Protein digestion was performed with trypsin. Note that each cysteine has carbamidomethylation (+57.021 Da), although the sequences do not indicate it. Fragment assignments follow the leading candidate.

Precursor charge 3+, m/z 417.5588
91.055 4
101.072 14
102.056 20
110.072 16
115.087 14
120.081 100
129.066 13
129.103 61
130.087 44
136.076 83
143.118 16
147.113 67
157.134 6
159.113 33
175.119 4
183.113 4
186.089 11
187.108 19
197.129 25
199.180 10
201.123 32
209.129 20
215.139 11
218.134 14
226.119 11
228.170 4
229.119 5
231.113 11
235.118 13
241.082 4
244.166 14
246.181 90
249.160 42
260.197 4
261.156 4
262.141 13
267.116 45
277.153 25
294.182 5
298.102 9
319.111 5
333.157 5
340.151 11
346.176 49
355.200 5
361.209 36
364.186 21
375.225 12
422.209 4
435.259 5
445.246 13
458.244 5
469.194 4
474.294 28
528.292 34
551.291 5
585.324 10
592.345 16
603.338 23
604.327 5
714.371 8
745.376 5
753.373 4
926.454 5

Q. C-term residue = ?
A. Residue: lysine (K).

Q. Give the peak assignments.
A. 147.113 [y1 +K]; 246.181 [y2 +V]; 361.209 [y3 +D]; 474.294 [y4 +I]; 603.338 [y5 +E]; 277.153 [b2 +YL]; 364.186 [b3 +S]; 129.103 [y1-H2O]; 130.087 [y1-NH3]; 228.170 [y2-H2O]; 585.324 [y5-H2O]; 714.371 [y6-NH3]; 346.176 [b3-H2O]; 445.246 [b4-H2O]; 249.160 [a2]; 159.113 [internal SV-CO]; 183.113 [internal LS-H2O]; 186.089 [internal GQ]; 187.108 [internal SV]; 201.123 [internal LS]; 229.119 [internal ID]; 101.072 [Imm-Q]; 102.056 [Imm-E]; 136.076 [Imm-Y]

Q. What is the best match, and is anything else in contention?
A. YLSVGQEIDVK
ID confidence: secure, 99%

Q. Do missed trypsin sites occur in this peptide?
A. The peptide contains none.

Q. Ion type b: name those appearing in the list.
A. b2 and b3.